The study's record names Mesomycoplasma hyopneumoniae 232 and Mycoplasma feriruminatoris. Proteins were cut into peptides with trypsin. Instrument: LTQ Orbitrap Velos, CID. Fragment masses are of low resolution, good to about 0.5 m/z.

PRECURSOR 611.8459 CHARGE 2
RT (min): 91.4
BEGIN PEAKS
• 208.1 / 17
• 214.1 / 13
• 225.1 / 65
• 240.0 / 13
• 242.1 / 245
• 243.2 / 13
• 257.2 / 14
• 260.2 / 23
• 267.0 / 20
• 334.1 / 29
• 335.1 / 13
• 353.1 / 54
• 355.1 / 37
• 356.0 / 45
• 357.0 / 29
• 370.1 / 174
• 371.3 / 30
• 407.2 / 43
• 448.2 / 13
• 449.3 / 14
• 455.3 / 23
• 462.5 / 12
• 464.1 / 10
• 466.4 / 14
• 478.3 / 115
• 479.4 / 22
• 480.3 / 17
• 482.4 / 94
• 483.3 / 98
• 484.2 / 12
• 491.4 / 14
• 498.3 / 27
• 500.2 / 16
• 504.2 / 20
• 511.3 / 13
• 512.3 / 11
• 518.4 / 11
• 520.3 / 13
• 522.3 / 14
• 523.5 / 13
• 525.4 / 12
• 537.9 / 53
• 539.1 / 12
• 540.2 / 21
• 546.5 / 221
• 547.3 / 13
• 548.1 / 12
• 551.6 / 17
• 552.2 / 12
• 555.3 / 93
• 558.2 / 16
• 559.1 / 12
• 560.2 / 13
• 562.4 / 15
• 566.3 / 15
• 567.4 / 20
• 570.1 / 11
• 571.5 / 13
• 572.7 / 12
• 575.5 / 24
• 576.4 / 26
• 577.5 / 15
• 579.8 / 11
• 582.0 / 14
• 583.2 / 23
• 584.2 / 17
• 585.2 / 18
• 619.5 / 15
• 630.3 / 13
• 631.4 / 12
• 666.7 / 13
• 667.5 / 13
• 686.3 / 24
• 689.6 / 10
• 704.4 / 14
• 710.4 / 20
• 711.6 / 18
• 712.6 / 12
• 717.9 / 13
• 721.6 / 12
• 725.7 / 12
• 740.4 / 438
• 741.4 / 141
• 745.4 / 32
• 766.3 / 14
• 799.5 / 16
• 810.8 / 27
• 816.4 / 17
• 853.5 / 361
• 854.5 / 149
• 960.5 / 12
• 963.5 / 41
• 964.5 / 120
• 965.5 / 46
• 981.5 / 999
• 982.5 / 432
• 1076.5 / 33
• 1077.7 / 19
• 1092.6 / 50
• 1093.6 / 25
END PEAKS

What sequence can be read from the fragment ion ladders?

The precursor sits at m/z 611.8459 with charge 2+, so the neutral mass is 1221.677 Da.

From the C-terminus, the y series, with water plus one proton (19.018) as its origin:
y2 260.2: +241.2 = tentatively K/Q + L/I, order unknown
y3 407.2: +147.0 = F
y4 478.3: +71.1 = A
y6 740.4: +262.1 = tentatively D + F, or D + M(+15.99), or M + M, or V + Y, order unknown
y7 853.5: +113.1 = L/I
y8 981.5: +128.0 = K/Q
MH+ - last y ion: 241.2 = tentatively K/Q + L/I, order unknown

Series: b; read from: N-terminus; start: a proton (1.007):
b2 242.1: +241.1 = tentatively K/Q + L/I, order unknown
b3 370.1: +128.0 = K/Q
b4 483.3: +113.2 = L/I
b6 745.4: +262.1 = tentatively D + F, or D + M(+15.99), or M + M, or V + Y, order unknown
b ion 1076.5: +331.1 = an unread stretch
Step from the last b ion to MH+ less water: 128.2 = K/Q

The complement of y 260.2 lies 113.0 from b 1076.5: L/I

Partial sequence: (241.1 Da)(K/Q)L(262.1 Da)AFL(K/Q). Any L could be I.

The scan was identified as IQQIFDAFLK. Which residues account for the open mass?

241.1 Da is IQ, whose residues add up to 241.143.
262.1 Da is FD, whose residues add up to 262.095.
Calculated mass 1221.676 Da; observed 1221.677 Da.

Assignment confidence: firm
Ion assignments: b2-NH3 = 225.1, b2 = 242.1, y2 = 260.2, b3-NH3 = 353.1, b3 = 370.1, b3 iso1 = 371.3, y3 = 407.2, a4 = 455.3, y4 = 478.3, y4 iso1 = 479.4, y8-H2O 2+ = 482.4, b4 = 483.3, b4 iso1 = 484.2, y9-H2O 2+ = 546.5, y9 2+ = 555.3, y6 = 740.4, y6 iso1 = 741.4, b6 = 745.4, y7 = 853.5, y7 iso1 = 854.5, y8-NH3 = 964.5, y8-NH3 iso1 = 965.5, y8 = 981.5, y8 iso1 = 982.5, b9 = 1076.5, b9 iso1 = 1077.7, y9-NH3 = 1092.6, y9-NH3 iso1 = 1093.6